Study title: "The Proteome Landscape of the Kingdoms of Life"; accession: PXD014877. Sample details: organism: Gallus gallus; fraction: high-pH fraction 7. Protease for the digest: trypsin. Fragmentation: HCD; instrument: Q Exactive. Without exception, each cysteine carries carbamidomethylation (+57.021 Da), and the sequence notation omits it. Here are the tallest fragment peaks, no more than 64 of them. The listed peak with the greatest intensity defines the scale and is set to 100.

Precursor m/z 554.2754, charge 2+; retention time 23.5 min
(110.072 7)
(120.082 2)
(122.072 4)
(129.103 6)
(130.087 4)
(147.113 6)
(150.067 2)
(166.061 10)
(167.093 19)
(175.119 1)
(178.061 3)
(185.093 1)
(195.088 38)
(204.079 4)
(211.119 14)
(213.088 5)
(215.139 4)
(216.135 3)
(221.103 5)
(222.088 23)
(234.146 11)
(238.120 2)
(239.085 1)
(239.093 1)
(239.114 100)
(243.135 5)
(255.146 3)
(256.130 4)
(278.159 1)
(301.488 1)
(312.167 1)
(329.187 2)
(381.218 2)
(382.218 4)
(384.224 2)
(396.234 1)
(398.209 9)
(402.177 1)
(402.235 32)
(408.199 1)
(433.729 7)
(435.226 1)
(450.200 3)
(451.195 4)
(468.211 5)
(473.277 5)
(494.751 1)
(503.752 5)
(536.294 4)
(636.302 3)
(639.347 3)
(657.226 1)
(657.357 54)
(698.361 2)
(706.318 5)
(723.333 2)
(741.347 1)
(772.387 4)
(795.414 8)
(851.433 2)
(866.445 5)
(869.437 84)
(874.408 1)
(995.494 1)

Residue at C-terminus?
Lysine, symbol K.

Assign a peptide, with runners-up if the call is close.
THPDPSAPASK
Estimated confidence: very high
Other candidates: none

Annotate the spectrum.
m/z 110.072: imm. H
m/z 129.103: y1-H2O
m/z 130.087: y1-NH3
m/z 147.113: y1
m/z 185.093: PS internal
m/z 211.119: a2
m/z 213.088: PD internal
m/z 216.135: y2-H2O
m/z 221.103: b2-H2O
m/z 234.146: y2
m/z 238.120: PSA-H2O internal
m/z 239.114: b2
m/z 256.130: PSA internal
m/z 329.187: y7(2+)
m/z 384.224: y4-H2O
m/z 402.235: y4
m/z 435.226: y9(2+)
m/z 451.195: b4
m/z 468.211: PDPSA internal
m/z 473.277: y5
m/z 494.751: y10-H2O(2+)
m/z 503.752: y10(2+)
m/z 639.347: y7-H2O
m/z 657.357: y7
m/z 706.318: b7
m/z 772.387: y8
m/z 851.433: y9-H2O
m/z 869.437: y9
m/z 874.408: b9

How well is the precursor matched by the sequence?
The theoretical value, m/z 554.2751, yields a relative error of +0.6 ppm.